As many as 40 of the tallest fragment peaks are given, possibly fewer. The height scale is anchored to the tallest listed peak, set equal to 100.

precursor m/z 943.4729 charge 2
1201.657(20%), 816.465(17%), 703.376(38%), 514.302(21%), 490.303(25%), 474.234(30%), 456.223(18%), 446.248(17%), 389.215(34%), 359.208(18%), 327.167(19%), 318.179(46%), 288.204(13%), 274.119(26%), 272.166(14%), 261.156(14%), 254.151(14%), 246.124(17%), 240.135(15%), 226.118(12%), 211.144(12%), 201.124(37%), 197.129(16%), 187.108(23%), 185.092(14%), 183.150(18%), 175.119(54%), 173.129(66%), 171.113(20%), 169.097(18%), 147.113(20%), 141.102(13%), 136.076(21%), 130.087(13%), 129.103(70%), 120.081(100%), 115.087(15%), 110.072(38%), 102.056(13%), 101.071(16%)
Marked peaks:
Imm-F	120.08
y1-H2O	129.10
y1-NH3	130.09
y1	147.11
int(LG)	171.11
a2	173.13
y2-NH3	187.11
b2	201.12
b3-H2O	240.14
y3	261.16
y4	318.18
b4-H3PO4	327.17
y5	389.22
b5-H3PO4	474.23
y8	703.38
y9	816.47
y13	1201.66
Top candidate: SLGS[Phospho]FIGNTLISNLAGGGK (80%) / S[Phospho]LGSFIGNTLISNLAGGGK (15%)
These differ only in where the modification sits.
Source protein: WW domain-containing protein (NCU01748, Q7RYK0) | Precursor neutral mass: 1884.931 Da

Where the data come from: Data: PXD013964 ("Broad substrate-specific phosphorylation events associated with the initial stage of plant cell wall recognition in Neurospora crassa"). The analysed material came from Neurospora crassa. Sample conditions: strain: FGSC 2489; genotype: wild type; medium: Vogel's salts, pre-grown on 2% sucrose; treatment: D-glucose; dose: 2 mM; time: 2 minute; extract: IMAC phosphopeptide enrichment. Peptides were produced with trypsin as the protease. Note that the instrument was Q Exactive.